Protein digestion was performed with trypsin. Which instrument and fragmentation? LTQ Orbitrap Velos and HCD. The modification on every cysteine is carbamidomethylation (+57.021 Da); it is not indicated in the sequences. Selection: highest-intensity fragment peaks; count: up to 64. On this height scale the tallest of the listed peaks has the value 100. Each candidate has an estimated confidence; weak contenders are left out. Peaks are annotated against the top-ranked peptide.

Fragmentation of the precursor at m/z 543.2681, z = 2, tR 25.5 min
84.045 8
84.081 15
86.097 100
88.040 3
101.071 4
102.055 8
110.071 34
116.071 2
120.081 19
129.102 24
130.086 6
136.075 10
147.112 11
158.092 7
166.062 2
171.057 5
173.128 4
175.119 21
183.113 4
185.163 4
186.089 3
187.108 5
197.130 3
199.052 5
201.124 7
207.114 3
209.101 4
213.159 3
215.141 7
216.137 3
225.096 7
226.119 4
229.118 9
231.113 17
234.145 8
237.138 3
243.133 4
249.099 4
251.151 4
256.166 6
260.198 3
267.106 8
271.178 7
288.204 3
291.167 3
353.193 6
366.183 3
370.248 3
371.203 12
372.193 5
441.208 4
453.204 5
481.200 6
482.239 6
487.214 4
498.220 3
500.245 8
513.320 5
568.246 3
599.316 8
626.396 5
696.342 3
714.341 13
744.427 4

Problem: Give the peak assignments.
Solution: 147.11: y1 +K | 234.15: y2 +S | 371.20: y3 +H | 500.25: y4 +E | 599.32: y5 +V | 714.34: y6 +D | 372.19: b3 +[Gln->pyro-Glu]-QFL | 487.21: b4 +D | 129.10: y1-H2O | 130.09: y1-NH3 | 216.14: y2-H2O | 353.19: y3-H2O | 482.24: y4-H2O | 696.34: y6-H2O | 84.05: a1 | 231.11: a2 | 201.12: internal LD-CO | 225.10: internal HS | 229.12: internal LD | 249.10: internal EH-H2O | 267.11: internal EH | 481.20: internal DVEH | 84.08: immonium K-NH3 | 86.10: immonium L/I | 88.04: immonium D | 101.07: immonium Q | 102.06: immonium E | 110.07: immonium H | 120.08: immonium F

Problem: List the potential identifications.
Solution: [Gln->pyro-Glu]-QFLDVEHSK [confident, 99%]

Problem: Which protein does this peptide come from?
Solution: Fatty acid synthase (Fasn, P19096), residues 2367 to 2375.

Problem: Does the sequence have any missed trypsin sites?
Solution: It has none.